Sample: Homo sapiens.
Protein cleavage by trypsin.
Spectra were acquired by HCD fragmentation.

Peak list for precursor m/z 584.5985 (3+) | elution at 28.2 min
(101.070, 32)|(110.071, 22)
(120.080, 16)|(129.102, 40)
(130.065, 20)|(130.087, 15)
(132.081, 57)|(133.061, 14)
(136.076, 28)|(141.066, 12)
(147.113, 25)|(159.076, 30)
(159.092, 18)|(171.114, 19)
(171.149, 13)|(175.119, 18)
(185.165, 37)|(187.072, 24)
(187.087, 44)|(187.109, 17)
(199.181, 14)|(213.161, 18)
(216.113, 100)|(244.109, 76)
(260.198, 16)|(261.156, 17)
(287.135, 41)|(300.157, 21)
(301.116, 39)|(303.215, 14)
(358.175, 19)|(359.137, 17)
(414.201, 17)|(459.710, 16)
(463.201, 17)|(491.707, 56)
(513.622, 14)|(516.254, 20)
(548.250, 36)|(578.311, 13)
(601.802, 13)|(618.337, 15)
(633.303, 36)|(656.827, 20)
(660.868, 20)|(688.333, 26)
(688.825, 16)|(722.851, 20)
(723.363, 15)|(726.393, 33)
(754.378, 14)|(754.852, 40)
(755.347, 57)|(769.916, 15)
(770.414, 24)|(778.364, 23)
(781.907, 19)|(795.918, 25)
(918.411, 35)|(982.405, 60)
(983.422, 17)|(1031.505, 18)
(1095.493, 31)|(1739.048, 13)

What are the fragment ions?
175.119 [y(1) +R] | 303.215 [y(2) +K] | 778.364 [y(6)] | 463.201 [y(7)²⁺ +M[Oxidation]] | 982.405 [y(8) +G] | 491.707 [y(8)²⁺] | 1095.493 [y(9) +L] | 548.250 [y(9)²⁺] | 633.303 [y(11)²⁺ +GL] | 754.852 [y(13)²⁺ +DQ] | 244.109 [b(2) +GW] | 359.137 [b(3) +D] | 918.411 [y(8)-CH4SO] | 459.710 [y(8)-CH4SO²⁺] | 516.254 [y(9)-CH4SO²⁺] | 688.333 [y(12)-H2O²⁺] | 688.825 [y(12)-NH3²⁺] | 722.851 [y(13)-CH4SO²⁺] | 216.113 [a(2)] | 301.116 [internal DQG] | 414.201 [internal DQGL] | 101.070 [immonium Q] | 159.092 [immonium W] | 755.347 [y(13)²⁺+i]

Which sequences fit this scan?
{"GWDQGLLGM[Oxidation]C[Carbamidomethyl]EGEKR": "99%"}

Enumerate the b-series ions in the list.
b2 and b3.

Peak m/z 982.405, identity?
m/z 982.405 is due to y(8), that is, the last 8 residues (GMCEGEKR), charge 1+.